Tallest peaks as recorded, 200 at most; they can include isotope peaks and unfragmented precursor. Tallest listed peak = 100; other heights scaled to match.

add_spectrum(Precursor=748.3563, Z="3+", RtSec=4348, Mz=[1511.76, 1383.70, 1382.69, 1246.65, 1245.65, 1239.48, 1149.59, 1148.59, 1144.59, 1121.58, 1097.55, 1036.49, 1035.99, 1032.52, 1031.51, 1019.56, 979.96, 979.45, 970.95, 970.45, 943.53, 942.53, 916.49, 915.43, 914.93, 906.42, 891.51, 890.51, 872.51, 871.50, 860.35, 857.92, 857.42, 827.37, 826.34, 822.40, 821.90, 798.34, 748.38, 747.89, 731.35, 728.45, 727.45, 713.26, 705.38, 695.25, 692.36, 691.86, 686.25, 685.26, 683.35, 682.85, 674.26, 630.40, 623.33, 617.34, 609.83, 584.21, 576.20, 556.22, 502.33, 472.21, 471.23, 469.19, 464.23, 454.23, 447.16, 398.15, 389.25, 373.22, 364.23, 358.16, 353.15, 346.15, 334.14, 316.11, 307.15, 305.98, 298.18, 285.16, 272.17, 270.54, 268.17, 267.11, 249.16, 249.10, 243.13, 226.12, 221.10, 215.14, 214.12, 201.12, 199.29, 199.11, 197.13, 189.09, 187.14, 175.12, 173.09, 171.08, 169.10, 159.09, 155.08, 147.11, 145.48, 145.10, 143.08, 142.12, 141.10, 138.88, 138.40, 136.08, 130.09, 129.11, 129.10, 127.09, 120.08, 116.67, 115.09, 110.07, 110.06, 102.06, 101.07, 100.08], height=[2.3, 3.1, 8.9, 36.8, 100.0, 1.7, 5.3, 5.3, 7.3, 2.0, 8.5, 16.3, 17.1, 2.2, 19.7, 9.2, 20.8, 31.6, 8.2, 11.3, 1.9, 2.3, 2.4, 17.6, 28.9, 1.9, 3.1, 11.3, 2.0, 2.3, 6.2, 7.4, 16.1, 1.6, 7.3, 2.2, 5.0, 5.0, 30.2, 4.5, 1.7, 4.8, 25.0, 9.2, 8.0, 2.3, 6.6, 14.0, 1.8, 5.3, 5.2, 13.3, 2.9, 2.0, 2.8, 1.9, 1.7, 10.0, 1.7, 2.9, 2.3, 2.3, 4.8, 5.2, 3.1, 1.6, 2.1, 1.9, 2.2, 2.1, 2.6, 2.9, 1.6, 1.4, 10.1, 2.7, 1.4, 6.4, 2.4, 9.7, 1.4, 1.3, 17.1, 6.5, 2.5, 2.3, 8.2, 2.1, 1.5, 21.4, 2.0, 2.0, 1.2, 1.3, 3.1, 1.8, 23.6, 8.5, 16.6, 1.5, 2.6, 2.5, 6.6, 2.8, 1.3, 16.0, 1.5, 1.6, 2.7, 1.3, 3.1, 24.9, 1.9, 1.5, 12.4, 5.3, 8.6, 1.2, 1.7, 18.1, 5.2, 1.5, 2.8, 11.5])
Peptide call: ATLEDAMEHPEEYPQLTIR
P(correct): 99%
Precursor mass error: -4.7 ppm; Explained intensity: 68%; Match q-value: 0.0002; Source protein: Formate acetyltransferase (plfB, Q189V5); Organism: Clostridioides difficile; Residues whose order the peaks leave open: A1-T2, T17-I18
Peak labels: y10 1245.65, y10 13C 1246.65, y16(2+) 979.45, y15(2+) 914.93, y6 727.45, immonium Y 136.08, int TL-CO 187.14, int TL 215.14, y16(2+) 13C 979.96, immonium H 110.07, y15(2+) 13C 915.43, b3-H2O 268.17, y17(2+) 1035.99, b2 173.09, y17(2+) 13C 1036.49, y14(2+) 857.42, a2 145.10, y11(2+) 691.86, y11-H2O(2+) 682.85, y16-H2O(2+) 970.45, y7 890.51, y8 1019.56, y1 175.12, y16-H2O(2+) 13C 970.95, int LE 243.13, y14(2+) 13C 857.92, b2-H2O 155.08, y11(2+) 13C 692.36, int EH 267.11, y9 13C 1149.59, y9 1148.59, int AMEH 469.19, y11-H2O(2+) 13C 683.35, y13(2+) 821.90, b14-H2O(2+) 798.34, y6 13C 728.45, int TL-H2O 197.13, y7 13C 891.51, int LED 358.16, y10(2+) 623.33, immonium Q 101.07, int EDA 316.11, y6(2+) 364.23, int EH-H2O 249.10, y4 502.33, y12 1511.76, y13(2+) 13C 822.40, y3 389.25, int EDAM 447.16, int PQ 226.12, y5 630.40, int MEH 398.15, y15-NH3(2+) 906.42, immonium E 102.06

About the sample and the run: The sample analysed here came from Clostridioides difficile 630. The sample: strain: 630; material: spores; extract: total spore proteins, urea 8 M. Protein digestion was performed with trypsin. Instrument = Q Exactive HF; fragmentation = HCD.